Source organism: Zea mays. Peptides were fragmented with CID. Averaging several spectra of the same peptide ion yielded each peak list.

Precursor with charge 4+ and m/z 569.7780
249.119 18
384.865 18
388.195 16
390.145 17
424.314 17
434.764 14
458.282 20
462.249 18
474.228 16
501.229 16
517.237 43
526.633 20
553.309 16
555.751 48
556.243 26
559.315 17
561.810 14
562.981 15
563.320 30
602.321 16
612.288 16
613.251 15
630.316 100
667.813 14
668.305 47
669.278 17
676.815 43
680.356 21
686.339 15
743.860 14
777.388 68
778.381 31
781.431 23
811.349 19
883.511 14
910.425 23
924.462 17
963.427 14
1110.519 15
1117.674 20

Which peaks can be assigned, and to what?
{"y5": 668.305, "y7": 910.425, "y9": 1110.519, "y9++": 555.751, "y10++": 612.288, "y11++": 676.815, "b3": 388.195, "b4": 517.237, "b5": 630.316, "b6": 777.388, "b7": 924.462, "y6-H2O": 778.381, "y11-H2O++": 667.813, "a5": 602.321, "int(ENKE)": 501.229, "y9++ isotope": 556.243}

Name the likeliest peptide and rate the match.
1) KC(+57.02)VELFFEIAENKEDYNK: high, 99%

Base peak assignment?
At m/z 630.316 the ion is b5, which denotes the first 5 residues (KCVEL), charge 1+.